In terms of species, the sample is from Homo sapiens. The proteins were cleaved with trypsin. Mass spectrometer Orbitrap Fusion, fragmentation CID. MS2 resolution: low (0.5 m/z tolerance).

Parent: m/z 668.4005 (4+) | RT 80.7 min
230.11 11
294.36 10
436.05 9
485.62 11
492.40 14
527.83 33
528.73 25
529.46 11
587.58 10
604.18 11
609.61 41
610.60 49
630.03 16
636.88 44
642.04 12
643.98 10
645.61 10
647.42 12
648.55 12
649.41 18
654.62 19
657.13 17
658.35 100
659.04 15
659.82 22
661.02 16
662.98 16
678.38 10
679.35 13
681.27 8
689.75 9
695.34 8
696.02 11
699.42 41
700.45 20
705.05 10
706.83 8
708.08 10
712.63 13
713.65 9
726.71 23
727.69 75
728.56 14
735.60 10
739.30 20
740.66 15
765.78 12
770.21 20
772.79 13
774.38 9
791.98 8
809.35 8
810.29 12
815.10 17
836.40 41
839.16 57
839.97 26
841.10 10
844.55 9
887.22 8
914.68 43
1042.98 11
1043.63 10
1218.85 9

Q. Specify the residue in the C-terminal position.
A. Lysine, written K.

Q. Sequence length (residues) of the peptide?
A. 14 residues long.

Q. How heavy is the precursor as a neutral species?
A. The neutral mass is 2669.573 Da, from (m/z − 1.00728) × 4.

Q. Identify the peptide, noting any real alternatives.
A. (tmt)-K(tmt)PWLAYPHYK(tmt)PPEK(tmt)
Match confidence: fairly confident, 90%

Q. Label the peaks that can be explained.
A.
699.42 y4
610.60 y6^2+
679.35 y7^2+
727.69 y8^2+
485.62 y8^3+
809.35 y9^2+
844.55 y10^2+
1042.98 y13^2+
587.58 b1
294.36 b1^2+
436.05 b3^2+
492.40 b4^2+
527.83 b5^2+
609.61 b6^2+
726.71 b8^2+
658.35 b7^2+ or b10^3+
700.45 y4 M+1

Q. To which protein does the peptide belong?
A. Prenylcysteine oxidase 1 (PCYOX1, Q9UHG3), residues 431 to 444.

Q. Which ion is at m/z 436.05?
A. The signal at m/z 436.05 is annotated b3^2+: the first 3 residues (KPW), charge 2+.

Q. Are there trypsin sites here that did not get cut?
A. None present.

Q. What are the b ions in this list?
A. b1, b3, b4, b5, b6 and b8.